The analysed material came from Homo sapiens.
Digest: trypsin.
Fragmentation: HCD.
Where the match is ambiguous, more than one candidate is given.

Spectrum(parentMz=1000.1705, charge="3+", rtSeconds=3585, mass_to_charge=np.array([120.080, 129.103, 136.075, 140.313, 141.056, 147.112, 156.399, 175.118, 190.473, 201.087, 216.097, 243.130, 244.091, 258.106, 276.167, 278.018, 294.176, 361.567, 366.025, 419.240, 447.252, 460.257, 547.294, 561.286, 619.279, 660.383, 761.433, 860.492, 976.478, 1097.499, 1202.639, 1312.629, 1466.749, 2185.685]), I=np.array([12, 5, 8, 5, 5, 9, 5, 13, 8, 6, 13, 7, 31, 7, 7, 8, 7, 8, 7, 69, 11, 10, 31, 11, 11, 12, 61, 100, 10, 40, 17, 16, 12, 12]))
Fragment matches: y1 at 175.118 | y3 at 419.240 | y4 at 547.294 | y5 at 660.383 | y6 at 761.433 | y7 at 860.492 | y10 at 1202.639 | b2 at 244.091 | y23-NH3++ at 1312.629 | a2 at 216.097 | internal-AE at 201.087 | internal-EL at 243.130 | imm F at 120.080
Peptide: NELNEDEILHFAVAEADNIVTLQPFR selected as M+1 - 0.90
Modified residues: none
Molecular formula: C133H205N35O44
Theoretical neutral mass: 2996.4880 Da
Matched intensity: 65%
Source protein: Thioredoxin domain-containing protein 3 (NME8, Q8N427)